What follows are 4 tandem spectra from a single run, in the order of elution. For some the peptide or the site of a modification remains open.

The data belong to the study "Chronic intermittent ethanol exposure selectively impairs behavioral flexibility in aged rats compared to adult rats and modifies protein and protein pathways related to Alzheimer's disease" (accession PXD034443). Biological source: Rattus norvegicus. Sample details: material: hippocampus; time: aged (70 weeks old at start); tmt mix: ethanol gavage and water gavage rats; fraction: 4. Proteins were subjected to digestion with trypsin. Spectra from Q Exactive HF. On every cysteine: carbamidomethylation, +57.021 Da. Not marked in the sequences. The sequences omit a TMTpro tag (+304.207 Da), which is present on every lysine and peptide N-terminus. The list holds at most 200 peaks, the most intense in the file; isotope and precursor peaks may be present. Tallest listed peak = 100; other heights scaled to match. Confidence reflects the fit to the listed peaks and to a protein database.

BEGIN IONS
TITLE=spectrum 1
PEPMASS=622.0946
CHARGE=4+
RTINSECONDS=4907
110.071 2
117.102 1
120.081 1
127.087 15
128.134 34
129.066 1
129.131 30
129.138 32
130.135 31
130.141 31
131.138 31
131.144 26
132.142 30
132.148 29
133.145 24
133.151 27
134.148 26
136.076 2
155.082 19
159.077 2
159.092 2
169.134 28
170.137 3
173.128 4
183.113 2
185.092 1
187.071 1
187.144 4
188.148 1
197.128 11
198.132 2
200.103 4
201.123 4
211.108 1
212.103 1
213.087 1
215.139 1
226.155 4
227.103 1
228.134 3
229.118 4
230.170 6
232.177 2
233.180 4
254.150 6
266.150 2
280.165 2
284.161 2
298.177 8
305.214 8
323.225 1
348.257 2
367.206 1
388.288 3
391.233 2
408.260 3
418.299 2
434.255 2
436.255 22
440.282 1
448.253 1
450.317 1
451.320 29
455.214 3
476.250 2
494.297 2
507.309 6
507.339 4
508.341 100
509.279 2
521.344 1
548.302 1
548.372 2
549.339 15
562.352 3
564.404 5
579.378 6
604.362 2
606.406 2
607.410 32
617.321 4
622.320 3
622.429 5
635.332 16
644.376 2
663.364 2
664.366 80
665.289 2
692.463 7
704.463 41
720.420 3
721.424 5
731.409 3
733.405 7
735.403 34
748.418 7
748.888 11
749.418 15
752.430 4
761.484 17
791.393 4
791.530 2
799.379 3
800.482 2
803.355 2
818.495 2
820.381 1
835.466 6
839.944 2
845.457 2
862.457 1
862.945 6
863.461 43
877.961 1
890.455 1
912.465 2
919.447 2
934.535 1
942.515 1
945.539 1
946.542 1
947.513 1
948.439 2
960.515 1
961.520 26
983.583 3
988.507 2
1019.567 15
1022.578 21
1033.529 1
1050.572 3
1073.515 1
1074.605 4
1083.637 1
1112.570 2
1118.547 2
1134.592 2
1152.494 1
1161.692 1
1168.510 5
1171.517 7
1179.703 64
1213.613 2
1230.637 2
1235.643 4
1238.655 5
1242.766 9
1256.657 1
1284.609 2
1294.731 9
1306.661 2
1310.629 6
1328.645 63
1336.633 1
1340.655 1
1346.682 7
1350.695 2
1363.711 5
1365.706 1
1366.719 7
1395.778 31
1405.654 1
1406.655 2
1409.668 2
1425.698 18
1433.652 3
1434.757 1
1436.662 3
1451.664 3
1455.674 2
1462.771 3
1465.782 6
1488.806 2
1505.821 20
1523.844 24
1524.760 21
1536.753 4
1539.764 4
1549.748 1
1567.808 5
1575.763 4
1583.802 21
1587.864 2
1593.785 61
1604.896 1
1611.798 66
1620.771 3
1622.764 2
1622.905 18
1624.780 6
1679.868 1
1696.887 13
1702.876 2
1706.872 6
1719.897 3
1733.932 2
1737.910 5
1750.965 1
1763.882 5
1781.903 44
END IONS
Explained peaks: [(127.09, "internal GP-CO"), (128.13, "reporter ion"), (129.13, "reporter ion"), (129.14, "reporter ion"), (130.14, "reporter ion"), (130.14, "reporter ion"), (131.14, "reporter ion"), (131.14, "reporter ion"), (132.14, "reporter ion"), (132.15, "reporter ion"), (133.15, "reporter ion"), (133.15, "reporter ion"), (134.15, "reporter ion"), (155.08, "internal GP"), (159.08, "internal DA-CO"), (169.13, "internal PV-CO"), (170.14, "internal PV-CO iso1"), (173.13, "internal SI-CO"), (183.11, "internal SI-H2O"), (187.07, "internal DA"), (197.13, "internal PV"), (198.13, "internal PV iso1"), (200.10, "internal AQ"), (201.12, "internal SI"), (228.13, "internal QV"), (229.12, "internal LD"), (254.15, "internal GPV"), (266.15, "internal PVS-H2O"), (284.16, "internal PVS"), (305.21, "whole tag"), (408.26, "a1"), (436.26, "b1"), (451.32, "y1"), (508.34, "y2"), (521.34, "a2"), (549.34, "b2"), (607.41, "y3"), (664.37, "b3"), (704.46, "y4"), (735.40, "b4"), (761.48, "y5"), (835.47, "a5"), (845.46, "b5-H2O"), (863.46, "b5"), (1294.73, "y10"), (1310.63, "b9-H2O"), (1328.65, "b9"), (1395.78, "y11"), (1425.70, "b10"), (1505.82, "y12-H2O"), (1523.84, "y12"), (1524.76, "b11"), (1583.80, "a12"), (1593.79, "b12-H2O"), (1604.90, "y13-H2O"), (1611.80, "b12"), (1622.91, "y13"), (1706.87, "b13-H2O"), (1733.93, "y14-NH3"), (1750.97, "y14"), (1763.88, "b14-H2O"), (1781.90, "b14")]
Proposed peptides:
* MLDAQVQTDPVSIGPVGK and a sodium ion in place of a proton (+21.982 Da), position not fixed by the fragments 90%

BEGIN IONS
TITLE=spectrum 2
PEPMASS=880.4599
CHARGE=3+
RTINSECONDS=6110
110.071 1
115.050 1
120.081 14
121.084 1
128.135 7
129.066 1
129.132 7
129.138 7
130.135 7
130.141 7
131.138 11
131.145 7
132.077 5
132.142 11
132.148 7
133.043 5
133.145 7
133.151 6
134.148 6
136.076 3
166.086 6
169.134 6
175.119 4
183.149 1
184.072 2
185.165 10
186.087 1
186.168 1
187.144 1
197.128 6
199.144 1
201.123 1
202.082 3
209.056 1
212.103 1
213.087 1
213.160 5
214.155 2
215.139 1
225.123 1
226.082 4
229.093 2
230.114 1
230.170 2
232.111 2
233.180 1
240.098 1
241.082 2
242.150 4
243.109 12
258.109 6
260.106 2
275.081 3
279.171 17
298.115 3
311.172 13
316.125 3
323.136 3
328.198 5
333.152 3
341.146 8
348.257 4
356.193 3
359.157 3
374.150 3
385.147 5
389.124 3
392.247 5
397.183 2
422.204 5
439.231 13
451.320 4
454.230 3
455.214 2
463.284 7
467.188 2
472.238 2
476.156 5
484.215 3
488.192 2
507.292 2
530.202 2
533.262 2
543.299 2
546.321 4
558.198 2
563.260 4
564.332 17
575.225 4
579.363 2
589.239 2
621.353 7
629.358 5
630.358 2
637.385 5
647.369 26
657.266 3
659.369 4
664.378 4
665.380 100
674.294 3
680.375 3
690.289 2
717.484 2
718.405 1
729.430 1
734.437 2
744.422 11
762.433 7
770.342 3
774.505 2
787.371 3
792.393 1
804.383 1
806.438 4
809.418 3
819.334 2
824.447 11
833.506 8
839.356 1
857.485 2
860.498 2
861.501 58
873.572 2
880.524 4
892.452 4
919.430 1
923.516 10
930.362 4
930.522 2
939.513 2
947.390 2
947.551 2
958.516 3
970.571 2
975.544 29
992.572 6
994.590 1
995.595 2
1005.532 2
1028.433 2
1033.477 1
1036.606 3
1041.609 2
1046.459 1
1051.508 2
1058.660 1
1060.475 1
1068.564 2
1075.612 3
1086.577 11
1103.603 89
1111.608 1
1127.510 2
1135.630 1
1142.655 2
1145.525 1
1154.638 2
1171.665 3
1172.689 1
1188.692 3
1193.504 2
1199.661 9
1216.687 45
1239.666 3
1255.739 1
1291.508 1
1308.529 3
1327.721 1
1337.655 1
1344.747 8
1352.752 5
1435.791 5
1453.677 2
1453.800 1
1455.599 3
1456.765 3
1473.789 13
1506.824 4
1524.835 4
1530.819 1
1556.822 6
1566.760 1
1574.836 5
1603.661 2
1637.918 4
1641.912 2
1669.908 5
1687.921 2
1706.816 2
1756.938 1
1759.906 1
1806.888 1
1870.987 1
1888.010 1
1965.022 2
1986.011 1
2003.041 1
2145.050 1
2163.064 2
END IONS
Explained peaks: [(120.08, "immonium F"), (121.08, "immonium F iso1"), (128.14, "reporter ion"), (129.13, "reporter ion"), (129.14, "reporter ion"), (130.14, "reporter ion"), (130.14, "reporter ion"), (131.14, "reporter ion"), (131.15, "reporter ion"), (132.14, "reporter ion"), (132.15, "reporter ion"), (133.04, "immonium C(cam)"), (133.15, "reporter ion"), (133.15, "reporter ion"), (134.15, "reporter ion"), (166.09, "y1"), (169.13, "internal PV-CO"), (184.07, "internal SN-H2O"), (185.17, "internal VI-CO"), (186.17, "internal VI-CO iso1"), (187.14, "internal TI-CO"), (197.13, "internal PV"), (199.14, "internal VV"), (201.12, "internal IS"), (202.08, "internal SN"), (213.16, "internal VI"), (214.16, "internal QI-CO"), (215.14, "internal TI"), (229.09, "internal NN"), (230.11, "internal QE-CO"), (232.11, "internal CV-CO"), (240.10, "internal QE-H2O"), (242.15, "internal QI"), (243.11, "internal NQ"), (258.11, "internal QE"), (260.11, "internal CV"), (275.08, "internal NC"), (279.17, "y2"), (298.12, "internal SNN-H2O"), (311.17, "internal PVN"), (316.13, "internal SNN"), (341.15, "internal QET-H2O"), (356.19, "internal NQI"), (359.16, "internal QET"), (374.15, "internal NCV"), (389.12, "internal NNC"), (392.25, "b1"), (439.23, "internal PVNQ"), (463.28, "b2"), (472.24, "internal IQET"), (476.16, "internal SNNC"), (488.19, "internal NNCV"), (546.32, "b3-H2O"), (564.33, "b3"), (637.39, "a4"), (647.37, "b4-H2O"), (665.38, "b4"), (680.38, "internal PVNQIQ"), (734.44, "a5"), (744.42, "b5-H2O"), (762.43, "b5"), (833.51, "a6"), (861.50, "b6"), (947.55, "a7"), (958.52, "b7-NH3"), (975.54, "b7"), (1075.61, "a8"), (1086.58, "b8-NH3"), (1103.60, "b8"), (1188.69, "a9"), (1199.66, "b9-NH3"), (1216.69, "b9"), (1327.72, "b10-NH3"), (1344.75, "b10"), (1456.77, "b11-NH3"), (1473.79, "b11"), (1556.82, "b12-H2O"), (1574.84, "b12"), (1669.91, "b13-H2O"), (1687.92, "b13"), (1756.94, "b14-H2O"), (1870.99, "b15-H2O"), (1986.01, "b16-NH3"), (2003.04, "b16"), (2145.05, "b17-H2O"), (2163.06, "b17")]
Proposed peptides:
* SATTPVNQIQETISNNCVVIF 99%
Monoisotopic mass: 2638.3597 Da | Precursor mass error: -0.7 ppm

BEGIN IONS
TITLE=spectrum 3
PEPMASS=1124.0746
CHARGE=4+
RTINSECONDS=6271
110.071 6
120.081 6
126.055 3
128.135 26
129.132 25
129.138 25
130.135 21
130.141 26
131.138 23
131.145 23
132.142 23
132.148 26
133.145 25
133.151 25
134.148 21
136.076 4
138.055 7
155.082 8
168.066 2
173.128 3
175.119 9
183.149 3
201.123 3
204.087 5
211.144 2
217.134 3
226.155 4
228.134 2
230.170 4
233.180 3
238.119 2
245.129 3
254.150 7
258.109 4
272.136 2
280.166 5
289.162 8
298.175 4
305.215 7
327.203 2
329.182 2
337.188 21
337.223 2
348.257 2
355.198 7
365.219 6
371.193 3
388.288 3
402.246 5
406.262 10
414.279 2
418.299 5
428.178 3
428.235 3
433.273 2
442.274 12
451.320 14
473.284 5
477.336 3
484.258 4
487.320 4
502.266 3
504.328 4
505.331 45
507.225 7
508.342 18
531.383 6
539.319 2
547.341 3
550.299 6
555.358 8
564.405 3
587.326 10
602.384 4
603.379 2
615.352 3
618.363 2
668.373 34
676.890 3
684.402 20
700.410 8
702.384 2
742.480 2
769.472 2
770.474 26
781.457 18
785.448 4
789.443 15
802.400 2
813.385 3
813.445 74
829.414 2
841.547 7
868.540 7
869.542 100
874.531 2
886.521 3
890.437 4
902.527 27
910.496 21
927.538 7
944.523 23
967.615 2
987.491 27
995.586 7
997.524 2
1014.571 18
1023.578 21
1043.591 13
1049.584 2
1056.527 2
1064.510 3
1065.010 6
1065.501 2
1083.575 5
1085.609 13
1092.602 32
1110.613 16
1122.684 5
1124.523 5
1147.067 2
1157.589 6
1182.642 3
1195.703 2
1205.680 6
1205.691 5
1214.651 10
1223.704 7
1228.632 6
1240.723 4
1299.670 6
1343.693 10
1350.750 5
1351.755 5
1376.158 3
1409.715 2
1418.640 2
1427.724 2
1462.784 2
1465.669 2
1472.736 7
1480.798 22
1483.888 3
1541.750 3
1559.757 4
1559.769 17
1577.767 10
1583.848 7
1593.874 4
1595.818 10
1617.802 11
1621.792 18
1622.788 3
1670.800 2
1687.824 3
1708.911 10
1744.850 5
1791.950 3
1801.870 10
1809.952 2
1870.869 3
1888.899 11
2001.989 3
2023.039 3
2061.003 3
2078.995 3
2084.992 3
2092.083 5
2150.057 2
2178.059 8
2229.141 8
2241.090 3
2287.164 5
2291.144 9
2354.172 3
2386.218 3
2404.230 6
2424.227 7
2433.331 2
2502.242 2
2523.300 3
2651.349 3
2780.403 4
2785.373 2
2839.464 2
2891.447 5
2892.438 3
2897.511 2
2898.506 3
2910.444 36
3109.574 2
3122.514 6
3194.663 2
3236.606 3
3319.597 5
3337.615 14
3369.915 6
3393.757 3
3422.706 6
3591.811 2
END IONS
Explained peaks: no assignments
Proposed peptides: no peptide assigned

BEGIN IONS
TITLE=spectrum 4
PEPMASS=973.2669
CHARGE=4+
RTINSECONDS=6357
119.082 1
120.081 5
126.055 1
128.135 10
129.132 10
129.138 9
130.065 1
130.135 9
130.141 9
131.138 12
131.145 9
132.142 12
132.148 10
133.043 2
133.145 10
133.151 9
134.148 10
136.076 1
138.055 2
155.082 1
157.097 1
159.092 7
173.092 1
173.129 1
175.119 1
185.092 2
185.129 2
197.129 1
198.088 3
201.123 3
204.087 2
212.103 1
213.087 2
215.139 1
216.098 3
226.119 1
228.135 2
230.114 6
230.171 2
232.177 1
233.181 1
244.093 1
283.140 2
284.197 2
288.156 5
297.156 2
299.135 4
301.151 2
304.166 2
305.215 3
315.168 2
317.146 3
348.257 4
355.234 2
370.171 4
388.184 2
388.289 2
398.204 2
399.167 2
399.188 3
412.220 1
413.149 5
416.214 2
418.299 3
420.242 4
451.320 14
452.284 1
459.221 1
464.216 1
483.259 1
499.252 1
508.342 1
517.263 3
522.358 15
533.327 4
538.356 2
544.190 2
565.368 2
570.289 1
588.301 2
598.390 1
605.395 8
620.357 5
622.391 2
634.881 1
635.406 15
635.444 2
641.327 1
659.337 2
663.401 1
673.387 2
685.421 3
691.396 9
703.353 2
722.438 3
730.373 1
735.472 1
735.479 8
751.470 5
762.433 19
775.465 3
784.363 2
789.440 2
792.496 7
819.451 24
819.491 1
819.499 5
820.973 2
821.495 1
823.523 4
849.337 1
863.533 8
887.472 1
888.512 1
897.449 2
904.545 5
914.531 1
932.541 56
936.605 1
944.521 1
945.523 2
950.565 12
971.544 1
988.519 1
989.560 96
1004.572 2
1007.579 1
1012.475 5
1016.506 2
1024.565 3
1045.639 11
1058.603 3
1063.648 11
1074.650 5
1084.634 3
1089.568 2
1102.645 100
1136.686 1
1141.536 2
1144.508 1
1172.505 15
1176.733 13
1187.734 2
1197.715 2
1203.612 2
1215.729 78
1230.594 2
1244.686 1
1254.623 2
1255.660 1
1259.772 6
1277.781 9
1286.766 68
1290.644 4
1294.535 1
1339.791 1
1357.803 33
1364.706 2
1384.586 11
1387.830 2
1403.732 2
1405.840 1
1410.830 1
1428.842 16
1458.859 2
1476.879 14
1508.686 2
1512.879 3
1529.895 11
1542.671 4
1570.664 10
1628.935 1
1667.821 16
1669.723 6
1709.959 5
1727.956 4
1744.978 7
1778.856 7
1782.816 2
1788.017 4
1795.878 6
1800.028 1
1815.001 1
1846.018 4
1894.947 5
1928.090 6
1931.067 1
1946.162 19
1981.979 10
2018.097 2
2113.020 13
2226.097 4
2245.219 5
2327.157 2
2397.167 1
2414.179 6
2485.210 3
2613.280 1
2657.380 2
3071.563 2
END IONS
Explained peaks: [(120.08, "immonium F"), (128.14, "reporter ion"), (129.13, "reporter ion"), (129.14, "reporter ion"), (130.14, "reporter ion"), (130.14, "reporter ion"), (131.14, "reporter ion"), (131.15, "reporter ion"), (132.14, "reporter ion"), (132.15, "reporter ion"), (133.15, "reporter ion"), (133.15, "reporter ion"), (134.15, "reporter ion"), (198.09, "internal GAS-H2O"), (216.10, "internal GAS"), (228.14, "internal GLG"), (283.14, "internal GQP"), (297.16, "internal SVQ-H2O"), (301.15, "internal TQA"), (305.22, "whole tag"), (315.17, "internal SVQ"), (370.17, "internal GQPS"), (388.18, "internal TQAS"), (412.22, "internal SVQP"), (418.30, "b1"), (451.32, "y1"), (538.36, "y2"), (565.37, "b2"), (622.39, "b3"), (635.41, "y3"), (722.44, "y4"), (735.48, "b4"), (792.50, "b5"), (819.49, "y5"), (863.53, "b6"), (950.57, "b7"), (1004.57, "y7"), (1045.64, "b8-H2O"), (1063.65, "b8"), (1176.73, "b9"), (1259.77, "b10-H2O"), (1277.78, "b10"), (1387.83, "b11-H2O"), (1405.84, "b11"), (1458.86, "b12-H2O"), (1476.88, "b12"), (1667.82, "y13"), (1778.86, "y14-NH3"), (1795.88, "y14"), (1894.95, "y15"), (1981.98, "y16"), (2113.02, "y17"), (2226.10, "y18"), (2327.16, "y19"), (2397.17, "y20-NH3"), (2414.18, "y20"), (2485.21, "y21"), (2613.28, "y22"), (2657.38, "b23"), (3071.56, "b27")]
Proposed peptides:
* LFGLGASLLTQASTLMSVQPEADTQGQPSPSK plus a sodium ion in place of a proton (+21.982 Da), site not determined 90%